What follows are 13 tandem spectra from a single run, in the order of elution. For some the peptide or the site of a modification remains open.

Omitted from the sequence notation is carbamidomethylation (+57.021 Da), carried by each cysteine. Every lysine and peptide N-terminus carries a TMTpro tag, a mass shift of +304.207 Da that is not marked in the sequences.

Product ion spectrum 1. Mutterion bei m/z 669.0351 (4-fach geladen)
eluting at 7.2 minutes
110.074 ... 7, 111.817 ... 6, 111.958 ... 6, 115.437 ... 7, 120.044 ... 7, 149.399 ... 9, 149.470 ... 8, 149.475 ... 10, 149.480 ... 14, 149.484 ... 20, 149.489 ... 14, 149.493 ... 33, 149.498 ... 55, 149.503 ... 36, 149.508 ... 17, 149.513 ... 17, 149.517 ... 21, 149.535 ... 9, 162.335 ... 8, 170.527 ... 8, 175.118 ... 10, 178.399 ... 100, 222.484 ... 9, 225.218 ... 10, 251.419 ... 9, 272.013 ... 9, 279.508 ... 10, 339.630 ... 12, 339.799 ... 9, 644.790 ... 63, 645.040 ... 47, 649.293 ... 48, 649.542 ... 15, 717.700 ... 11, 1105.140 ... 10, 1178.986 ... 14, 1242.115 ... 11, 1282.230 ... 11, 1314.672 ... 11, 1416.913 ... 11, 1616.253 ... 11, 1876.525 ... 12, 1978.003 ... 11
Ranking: unassigned
Precursor neutral mass: 2672.111 Da

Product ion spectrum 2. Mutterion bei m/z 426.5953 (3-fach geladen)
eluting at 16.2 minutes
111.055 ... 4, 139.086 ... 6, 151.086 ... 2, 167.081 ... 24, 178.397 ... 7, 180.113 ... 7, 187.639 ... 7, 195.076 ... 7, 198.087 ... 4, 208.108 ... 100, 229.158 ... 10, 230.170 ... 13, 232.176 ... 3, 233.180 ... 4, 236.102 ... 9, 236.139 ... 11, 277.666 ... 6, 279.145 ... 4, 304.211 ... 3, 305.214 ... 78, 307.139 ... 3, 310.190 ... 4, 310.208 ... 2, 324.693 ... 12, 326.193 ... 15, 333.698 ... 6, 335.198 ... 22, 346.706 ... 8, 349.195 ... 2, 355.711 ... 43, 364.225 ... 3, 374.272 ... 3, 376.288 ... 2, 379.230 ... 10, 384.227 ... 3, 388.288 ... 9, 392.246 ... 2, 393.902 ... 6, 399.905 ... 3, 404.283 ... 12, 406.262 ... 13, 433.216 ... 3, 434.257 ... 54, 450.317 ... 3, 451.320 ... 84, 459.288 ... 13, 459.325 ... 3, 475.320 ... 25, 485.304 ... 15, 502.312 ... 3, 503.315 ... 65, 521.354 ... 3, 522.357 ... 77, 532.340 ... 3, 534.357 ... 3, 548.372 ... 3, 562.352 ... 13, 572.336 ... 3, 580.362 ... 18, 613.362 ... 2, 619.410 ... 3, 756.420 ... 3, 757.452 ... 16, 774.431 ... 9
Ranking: none found
Precursor neutral mass: 1276.764 Da

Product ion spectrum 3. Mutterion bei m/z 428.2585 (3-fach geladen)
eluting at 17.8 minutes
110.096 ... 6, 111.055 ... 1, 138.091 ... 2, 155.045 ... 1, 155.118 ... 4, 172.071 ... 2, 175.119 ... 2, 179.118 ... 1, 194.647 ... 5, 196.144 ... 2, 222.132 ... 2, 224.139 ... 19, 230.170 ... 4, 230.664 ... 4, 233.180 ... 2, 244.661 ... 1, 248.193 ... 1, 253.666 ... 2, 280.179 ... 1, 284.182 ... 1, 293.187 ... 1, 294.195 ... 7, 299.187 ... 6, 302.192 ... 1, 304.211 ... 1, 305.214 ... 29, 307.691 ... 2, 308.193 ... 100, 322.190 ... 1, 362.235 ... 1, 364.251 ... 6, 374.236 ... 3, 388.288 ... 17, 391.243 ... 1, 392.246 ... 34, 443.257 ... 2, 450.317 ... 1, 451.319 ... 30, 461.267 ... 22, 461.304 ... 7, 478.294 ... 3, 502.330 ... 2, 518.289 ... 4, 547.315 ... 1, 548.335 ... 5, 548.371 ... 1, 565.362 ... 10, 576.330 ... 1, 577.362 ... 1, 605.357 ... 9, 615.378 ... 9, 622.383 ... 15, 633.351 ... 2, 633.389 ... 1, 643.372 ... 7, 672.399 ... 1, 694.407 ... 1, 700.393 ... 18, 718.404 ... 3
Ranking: no peptide assigned
Precursor neutral mass: 1281.754 Da

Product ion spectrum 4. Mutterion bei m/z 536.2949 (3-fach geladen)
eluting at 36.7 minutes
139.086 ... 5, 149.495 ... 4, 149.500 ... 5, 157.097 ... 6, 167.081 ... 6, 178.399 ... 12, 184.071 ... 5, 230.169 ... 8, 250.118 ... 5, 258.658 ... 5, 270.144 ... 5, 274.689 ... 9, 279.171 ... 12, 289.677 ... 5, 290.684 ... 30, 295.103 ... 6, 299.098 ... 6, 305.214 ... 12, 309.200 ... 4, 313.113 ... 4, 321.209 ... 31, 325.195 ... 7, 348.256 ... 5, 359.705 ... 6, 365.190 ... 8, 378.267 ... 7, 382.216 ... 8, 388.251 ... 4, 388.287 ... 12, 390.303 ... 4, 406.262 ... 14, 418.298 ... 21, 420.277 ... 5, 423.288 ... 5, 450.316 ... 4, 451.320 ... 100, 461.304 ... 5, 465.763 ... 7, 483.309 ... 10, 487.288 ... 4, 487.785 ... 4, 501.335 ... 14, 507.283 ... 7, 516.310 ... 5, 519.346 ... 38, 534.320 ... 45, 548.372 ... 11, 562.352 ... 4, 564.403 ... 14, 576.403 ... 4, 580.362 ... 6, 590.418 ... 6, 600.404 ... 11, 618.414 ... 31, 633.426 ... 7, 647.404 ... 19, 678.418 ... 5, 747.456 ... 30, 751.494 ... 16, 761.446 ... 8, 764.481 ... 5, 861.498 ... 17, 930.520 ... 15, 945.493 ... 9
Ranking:
#1 TQLNDS(+79.97)LK	0.98
Elemental formula: C54[13C]14H118N13[15N]4O24P; Precursor error: +0.3 ppm; Explained intensity: 32%; Precursor neutral mass: 1605.863 Da
Explained peaks:
139.086 ... 5 <unknown>, 149.495 ... 4 <unknown>, 149.500 ... 5 <unknown>, 157.097 ... 6 <unknown>, 167.081 ... 6 <unknown>, 178.399 ... 12 <unknown>, 184.071 ... 5 <unknown>, 230.169 ... 8 <unknown>, 250.118 ... 5 <unknown>, 258.658 ... 5 <unknown>, 270.144 ... 5 <unknown>, 274.689 ... 9 <unknown>, 279.171 ... 12 <unknown>, 289.677 ... 5 <unknown>, 290.684 ... 30 <unknown>, 295.103 ... 6 <unknown>, 299.098 ... 6 <unknown>, 305.214 ... 12 <whole tag>, 309.200 ... 4 <unknown>, 313.113 ... 4 <unknown>, 321.209 ... 31 <unknown>, 325.195 ... 7 <unknown>, 348.256 ... 5 <unknown>, 359.705 ... 6 <unknown>, 365.190 ... 8 <unknown>, 378.267 ... 7 <a1>, 382.216 ... 8 <unknown>, 388.251 ... 4 <unknown>, 388.287 ... 12 <unknown>, 390.303 ... 4 <unknown>, 406.262 ... 14 <b1>, 418.298 ... 21 <unknown>, 420.277 ... 5 <unknown>, 423.288 ... 5 <unknown>, 450.316 ... 4 <unknown>, 451.320 ... 100 <y1>, 461.304 ... 5 <unknown>, 465.763 ... 7 <unknown>, 483.309 ... 10 <unknown>, 487.288 ... 4 <unknown>, 487.785 ... 4 <unknown>, 501.335 ... 14 <unknown>, 507.283 ... 7 <unknown>, 516.310 ... 5 <b2-H2O>, 519.346 ... 38 <unknown>, 534.320 ... 45 <b2>, 548.372 ... 11 <unknown>, 562.352 ... 4 <unknown>, 564.403 ... 14 <y2>, 576.403 ... 4 <unknown>, 580.362 ... 6 <unknown>, 590.418 ... 6 <unknown>, 600.404 ... 11 <unknown>, 618.414 ... 31 <unknown>, 633.426 ... 7 <y3-H3PO4>, 647.404 ... 19 <b3>, 678.418 ... 5 <unknown>, 747.456 ... 30 <unknown>, 751.494 ... 16 <unknown>, 761.446 ... 8 <b4>, 764.481 ... 5 <unknown>, 861.498 ... 17 <unknown>, 930.520 ... 15 <unknown>, 945.493 ... 9 <b6-H3PO4>

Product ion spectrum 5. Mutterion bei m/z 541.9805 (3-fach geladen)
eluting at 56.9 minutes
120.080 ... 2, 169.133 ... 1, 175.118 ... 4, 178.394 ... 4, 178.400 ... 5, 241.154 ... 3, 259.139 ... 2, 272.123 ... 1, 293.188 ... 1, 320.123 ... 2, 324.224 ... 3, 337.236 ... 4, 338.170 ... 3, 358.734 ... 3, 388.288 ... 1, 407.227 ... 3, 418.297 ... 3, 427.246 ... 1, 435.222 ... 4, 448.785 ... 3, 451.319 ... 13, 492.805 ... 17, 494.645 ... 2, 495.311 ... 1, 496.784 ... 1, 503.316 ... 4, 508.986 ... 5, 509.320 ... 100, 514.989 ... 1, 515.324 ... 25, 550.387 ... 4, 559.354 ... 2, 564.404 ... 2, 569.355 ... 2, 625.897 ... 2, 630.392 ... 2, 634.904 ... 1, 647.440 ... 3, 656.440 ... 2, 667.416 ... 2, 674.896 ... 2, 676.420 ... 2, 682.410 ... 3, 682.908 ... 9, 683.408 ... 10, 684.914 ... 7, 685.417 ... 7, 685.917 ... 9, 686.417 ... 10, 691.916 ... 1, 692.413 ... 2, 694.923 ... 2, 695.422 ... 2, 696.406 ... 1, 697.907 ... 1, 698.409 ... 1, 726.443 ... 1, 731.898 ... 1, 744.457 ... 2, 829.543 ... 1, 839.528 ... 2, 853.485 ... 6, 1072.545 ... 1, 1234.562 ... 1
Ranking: no peptide assigned
Precursor neutral mass: 1622.920 Da

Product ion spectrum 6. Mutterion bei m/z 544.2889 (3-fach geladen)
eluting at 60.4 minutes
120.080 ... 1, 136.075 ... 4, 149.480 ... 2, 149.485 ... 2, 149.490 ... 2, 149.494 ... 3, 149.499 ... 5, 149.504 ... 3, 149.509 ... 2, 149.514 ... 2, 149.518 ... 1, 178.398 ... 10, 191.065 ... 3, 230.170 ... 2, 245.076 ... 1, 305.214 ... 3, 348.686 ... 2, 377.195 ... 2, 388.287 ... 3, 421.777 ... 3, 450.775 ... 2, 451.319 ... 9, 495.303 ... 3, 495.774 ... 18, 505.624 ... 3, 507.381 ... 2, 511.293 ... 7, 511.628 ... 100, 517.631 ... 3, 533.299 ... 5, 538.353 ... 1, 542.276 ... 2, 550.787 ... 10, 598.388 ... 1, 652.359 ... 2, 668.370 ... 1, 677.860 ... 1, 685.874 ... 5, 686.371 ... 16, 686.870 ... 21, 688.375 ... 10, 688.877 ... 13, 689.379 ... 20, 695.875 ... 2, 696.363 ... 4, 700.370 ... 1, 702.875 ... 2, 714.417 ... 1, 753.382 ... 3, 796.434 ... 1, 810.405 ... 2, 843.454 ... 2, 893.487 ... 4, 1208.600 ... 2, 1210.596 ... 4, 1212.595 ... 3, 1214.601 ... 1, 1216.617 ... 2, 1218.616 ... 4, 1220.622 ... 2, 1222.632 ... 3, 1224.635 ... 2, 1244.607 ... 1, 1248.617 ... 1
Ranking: none found
Precursor neutral mass: 1629.845 Da

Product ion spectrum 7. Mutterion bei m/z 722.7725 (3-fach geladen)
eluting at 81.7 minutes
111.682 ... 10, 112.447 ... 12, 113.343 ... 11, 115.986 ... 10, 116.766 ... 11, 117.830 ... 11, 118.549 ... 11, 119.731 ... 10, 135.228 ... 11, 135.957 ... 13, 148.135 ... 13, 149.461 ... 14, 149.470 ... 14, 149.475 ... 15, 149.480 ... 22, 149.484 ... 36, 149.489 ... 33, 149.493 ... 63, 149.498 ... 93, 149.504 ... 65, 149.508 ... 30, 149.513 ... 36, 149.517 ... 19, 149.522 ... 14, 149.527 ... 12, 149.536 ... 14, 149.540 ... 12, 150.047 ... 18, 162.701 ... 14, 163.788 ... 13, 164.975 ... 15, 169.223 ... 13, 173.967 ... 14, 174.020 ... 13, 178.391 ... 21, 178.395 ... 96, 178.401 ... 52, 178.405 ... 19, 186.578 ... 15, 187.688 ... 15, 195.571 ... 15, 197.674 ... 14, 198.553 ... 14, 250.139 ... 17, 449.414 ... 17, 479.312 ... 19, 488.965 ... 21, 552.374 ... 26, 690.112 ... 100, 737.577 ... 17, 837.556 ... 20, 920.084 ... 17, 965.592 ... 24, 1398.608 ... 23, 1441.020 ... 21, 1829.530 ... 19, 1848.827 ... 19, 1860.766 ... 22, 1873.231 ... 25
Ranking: no peptide assigned
Precursor neutral mass: 2165.296 Da

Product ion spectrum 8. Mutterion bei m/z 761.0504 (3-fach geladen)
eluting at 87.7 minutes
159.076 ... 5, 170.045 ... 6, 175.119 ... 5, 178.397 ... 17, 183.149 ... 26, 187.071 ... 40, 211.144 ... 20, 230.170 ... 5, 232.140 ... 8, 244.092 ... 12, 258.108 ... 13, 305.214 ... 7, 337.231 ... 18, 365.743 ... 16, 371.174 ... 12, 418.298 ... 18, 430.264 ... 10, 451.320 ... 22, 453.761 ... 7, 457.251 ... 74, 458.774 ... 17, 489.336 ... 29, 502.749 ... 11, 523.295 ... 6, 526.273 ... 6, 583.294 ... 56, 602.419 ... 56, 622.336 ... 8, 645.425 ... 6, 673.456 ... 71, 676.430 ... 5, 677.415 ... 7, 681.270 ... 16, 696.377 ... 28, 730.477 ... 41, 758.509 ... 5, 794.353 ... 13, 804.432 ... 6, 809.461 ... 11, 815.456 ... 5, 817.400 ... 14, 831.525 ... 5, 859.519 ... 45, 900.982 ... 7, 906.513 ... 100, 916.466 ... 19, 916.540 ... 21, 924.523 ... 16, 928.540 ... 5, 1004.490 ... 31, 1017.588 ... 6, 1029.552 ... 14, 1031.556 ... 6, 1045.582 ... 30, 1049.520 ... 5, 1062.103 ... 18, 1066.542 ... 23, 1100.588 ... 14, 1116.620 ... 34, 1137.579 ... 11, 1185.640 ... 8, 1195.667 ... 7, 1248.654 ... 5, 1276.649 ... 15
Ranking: no peptide assigned
Precursor neutral mass: 2280.129 Da

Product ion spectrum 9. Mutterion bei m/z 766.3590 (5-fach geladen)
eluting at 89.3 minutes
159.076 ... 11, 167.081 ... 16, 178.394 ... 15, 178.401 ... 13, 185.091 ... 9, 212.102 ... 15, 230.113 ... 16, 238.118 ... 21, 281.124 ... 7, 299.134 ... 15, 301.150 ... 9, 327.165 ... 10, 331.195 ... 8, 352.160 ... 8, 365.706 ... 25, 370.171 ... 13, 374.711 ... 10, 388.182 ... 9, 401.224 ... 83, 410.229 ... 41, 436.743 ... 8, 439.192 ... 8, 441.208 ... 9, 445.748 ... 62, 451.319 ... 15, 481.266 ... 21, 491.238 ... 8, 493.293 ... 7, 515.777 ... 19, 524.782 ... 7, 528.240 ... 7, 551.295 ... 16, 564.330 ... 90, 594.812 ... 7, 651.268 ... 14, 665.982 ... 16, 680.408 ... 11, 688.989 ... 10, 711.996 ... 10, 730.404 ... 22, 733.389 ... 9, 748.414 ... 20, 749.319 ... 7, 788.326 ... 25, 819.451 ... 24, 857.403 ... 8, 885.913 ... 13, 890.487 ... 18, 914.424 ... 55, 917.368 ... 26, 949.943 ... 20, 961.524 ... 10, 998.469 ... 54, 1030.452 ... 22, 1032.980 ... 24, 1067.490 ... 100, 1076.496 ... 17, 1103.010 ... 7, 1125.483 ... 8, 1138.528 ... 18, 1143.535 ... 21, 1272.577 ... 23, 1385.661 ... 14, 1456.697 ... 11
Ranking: unassigned
Precursor neutral mass: 3826.759 Da

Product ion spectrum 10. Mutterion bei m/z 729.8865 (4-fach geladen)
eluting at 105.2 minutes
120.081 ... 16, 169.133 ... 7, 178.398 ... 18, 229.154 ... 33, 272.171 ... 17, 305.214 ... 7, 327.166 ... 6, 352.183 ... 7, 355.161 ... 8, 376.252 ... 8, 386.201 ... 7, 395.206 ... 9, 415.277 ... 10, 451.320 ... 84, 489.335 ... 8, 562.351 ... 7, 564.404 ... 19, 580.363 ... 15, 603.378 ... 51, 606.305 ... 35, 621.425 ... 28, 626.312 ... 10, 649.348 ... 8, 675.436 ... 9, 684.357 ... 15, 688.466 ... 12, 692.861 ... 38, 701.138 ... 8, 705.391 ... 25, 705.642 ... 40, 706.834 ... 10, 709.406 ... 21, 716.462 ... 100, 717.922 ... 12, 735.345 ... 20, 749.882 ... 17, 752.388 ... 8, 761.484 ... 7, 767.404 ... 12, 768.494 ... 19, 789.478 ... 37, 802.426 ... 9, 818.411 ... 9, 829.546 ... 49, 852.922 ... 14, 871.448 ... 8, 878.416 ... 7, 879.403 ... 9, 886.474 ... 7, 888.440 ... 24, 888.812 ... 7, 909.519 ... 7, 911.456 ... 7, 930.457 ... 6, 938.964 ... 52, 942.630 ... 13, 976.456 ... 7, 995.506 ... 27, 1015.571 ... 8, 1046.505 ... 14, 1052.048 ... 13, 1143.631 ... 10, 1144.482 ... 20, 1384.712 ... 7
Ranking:
#1 AINILLEGNSDTTSWETVGCK	0.90
Elemental formula: C114[13C]14H208N28[15N]4O42S; Precursor error: -0.9 ppm; Explained intensity: 29%; Precursor neutral mass: 2915.517 Da
Explained peaks:
120.081 ... 16 <unknown>, 169.133 ... 7 <unknown>, 178.398 ... 18 <unknown>, 229.154 ... 33 <unknown>, 272.171 ... 17 <unknown>, 305.214 ... 7 <whole tag>, 327.166 ... 6 <unknown>, 352.183 ... 7 <unknown>, 355.161 ... 8 <unknown>, 376.252 ... 8 <b1>, 386.201 ... 7 <unknown>, 395.206 ... 9 <unknown>, 415.277 ... 10 <unknown>, 451.320 ... 84 <y1>, 489.335 ... 8 <b2>, 562.351 ... 7 <unknown>, 564.404 ... 19 <unknown>, 580.363 ... 15 <unknown>, 603.378 ... 51 <b3>, 606.305 ... 35 <unknown>, 621.425 ... 28 <unknown>, 626.312 ... 10 <unknown>, 649.348 ... 8 <unknown>, 675.436 ... 9 <unknown>, 684.357 ... 15 <unknown>, 688.466 ... 12 <a4>, 692.861 ... 38 <unknown>, 701.138 ... 8 <unknown>, 705.391 ... 25 <unknown>, 705.642 ... 40 <unknown>, 706.834 ... 10 <unknown>, 709.406 ... 21 <unknown>, 716.462 ... 100 <b4>, 717.922 ... 12 <unknown>, 735.345 ... 20 <unknown>, 749.882 ... 17 <unknown>, 752.388 ... 8 <unknown>, 761.484 ... 7 <unknown>, 767.404 ... 12 <unknown>, 768.494 ... 19 <unknown>, 789.478 ... 37 <unknown>, 802.426 ... 9 <unknown>, 818.411 ... 9 <unknown>, 829.546 ... 49 <b5>, 852.922 ... 14 <unknown>, 871.448 ... 8 <unknown>, 878.416 ... 7 <unknown>, 879.403 ... 9 <unknown>, 886.474 ... 7 <unknown>, 888.440 ... 24 <unknown>, 888.812 ... 7 <unknown>, 909.519 ... 7 <unknown>, 911.456 ... 7 <unknown>, 930.457 ... 6 <unknown>, 938.964 ... 52 <unknown>, 942.630 ... 13 <b6>, 976.456 ... 7 <unknown>, 995.506 ... 27 <unknown>, 1015.571 ... 8 <unknown>, 1046.505 ... 14 <unknown>, 1052.048 ... 13 <unknown>, 1143.631 ... 10 <unknown>, 1144.482 ... 20 <unknown>, 1384.712 ... 7 <unknown>

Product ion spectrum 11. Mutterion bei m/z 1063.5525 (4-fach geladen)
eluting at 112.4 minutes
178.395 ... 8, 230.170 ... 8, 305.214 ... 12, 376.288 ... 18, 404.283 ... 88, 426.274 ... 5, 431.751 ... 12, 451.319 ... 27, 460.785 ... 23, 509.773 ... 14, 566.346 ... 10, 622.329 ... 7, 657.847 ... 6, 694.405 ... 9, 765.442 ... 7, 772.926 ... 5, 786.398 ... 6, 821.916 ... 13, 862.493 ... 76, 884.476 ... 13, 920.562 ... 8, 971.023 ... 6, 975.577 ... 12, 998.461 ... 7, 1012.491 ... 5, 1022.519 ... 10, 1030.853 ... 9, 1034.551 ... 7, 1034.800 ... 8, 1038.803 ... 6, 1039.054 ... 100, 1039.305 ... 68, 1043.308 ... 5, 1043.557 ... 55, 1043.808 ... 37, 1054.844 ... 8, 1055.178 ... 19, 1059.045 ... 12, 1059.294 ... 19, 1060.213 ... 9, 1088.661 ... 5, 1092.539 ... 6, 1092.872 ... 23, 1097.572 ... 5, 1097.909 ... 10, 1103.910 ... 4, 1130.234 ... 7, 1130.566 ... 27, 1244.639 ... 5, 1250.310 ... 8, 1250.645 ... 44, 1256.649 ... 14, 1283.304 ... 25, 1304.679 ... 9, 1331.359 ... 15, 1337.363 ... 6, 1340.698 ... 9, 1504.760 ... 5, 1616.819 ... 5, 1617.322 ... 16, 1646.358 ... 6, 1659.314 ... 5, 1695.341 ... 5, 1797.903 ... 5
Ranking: no reliable match
Precursor neutral mass: 4250.181 Da

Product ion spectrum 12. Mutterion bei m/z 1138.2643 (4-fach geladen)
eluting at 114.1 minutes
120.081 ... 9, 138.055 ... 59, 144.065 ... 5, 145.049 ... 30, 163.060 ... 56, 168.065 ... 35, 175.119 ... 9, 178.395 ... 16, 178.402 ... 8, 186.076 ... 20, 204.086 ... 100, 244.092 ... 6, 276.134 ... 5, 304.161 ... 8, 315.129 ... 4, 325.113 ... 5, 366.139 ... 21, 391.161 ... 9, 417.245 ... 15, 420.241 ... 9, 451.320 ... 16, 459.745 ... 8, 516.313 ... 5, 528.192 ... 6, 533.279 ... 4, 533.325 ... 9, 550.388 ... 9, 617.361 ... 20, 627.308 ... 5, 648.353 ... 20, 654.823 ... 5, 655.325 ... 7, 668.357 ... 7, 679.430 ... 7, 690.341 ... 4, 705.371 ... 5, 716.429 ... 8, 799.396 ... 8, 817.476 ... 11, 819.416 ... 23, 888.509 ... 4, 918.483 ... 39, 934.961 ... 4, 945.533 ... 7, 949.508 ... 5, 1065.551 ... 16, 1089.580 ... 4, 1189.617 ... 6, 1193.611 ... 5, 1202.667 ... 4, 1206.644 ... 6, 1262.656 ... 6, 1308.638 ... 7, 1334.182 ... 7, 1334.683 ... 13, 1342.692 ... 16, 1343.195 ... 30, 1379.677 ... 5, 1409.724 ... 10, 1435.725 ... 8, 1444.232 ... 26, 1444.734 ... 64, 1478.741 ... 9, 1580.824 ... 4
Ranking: no reliable match
Precursor neutral mass: 4549.028 Da

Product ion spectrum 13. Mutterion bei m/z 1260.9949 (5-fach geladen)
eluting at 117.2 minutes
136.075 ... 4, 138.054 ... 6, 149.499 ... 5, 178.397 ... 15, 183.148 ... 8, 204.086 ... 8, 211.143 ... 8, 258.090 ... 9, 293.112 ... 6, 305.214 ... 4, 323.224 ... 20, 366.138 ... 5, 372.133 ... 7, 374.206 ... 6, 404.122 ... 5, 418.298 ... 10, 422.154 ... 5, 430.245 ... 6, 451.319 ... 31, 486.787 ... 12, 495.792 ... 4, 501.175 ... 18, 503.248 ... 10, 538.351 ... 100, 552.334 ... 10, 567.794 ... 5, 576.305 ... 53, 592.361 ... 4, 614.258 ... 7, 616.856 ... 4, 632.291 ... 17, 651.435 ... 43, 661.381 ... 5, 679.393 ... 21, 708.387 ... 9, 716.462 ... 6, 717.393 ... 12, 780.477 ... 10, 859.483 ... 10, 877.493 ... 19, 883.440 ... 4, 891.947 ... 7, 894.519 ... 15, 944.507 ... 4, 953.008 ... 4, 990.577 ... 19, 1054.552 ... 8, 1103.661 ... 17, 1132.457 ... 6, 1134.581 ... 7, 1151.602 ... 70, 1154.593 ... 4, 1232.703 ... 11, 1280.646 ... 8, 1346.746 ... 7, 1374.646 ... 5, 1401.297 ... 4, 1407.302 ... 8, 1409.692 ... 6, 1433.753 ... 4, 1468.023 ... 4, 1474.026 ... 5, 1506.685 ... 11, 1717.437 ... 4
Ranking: unassigned
Precursor neutral mass: 6299.938 Da

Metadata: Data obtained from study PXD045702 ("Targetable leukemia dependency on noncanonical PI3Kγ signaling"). Organism: Homo sapiens. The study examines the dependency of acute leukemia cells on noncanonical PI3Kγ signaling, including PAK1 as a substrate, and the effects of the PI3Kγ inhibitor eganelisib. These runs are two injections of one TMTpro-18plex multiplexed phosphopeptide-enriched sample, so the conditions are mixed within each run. Sample conditions: extract: phosphopeptide enrichment (Fe-NTA). Cleavage enzyme: trypsin. Instrument and fragmentation method: Orbitrap Fusion Lumos, HCD.